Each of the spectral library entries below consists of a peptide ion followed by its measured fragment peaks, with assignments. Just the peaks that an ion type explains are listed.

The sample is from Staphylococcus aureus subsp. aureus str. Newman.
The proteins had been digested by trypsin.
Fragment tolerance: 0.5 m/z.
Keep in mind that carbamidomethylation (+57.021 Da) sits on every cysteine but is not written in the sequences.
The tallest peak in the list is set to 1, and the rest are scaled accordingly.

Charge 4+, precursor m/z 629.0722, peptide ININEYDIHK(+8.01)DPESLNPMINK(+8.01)
228.2  0.064 "b2"; 341.3  0.040 "b3"; 362.8  0.050 "y6++"; 455.3  0.023 "b4"
513.3  0.051 "y4"; 551.3  0.136 "y14+++"; 610.4  0.330 "y5"; 725.0  0.570 "y18+++"
756.9  0.132 "y19-H2O+++"; 762.9  1.000 "y19+++"; 800.9  0.510 "y20+++"; 838.9  0.076 "b14++"
952.7  0.069 "b16++"
Match confidence: 99%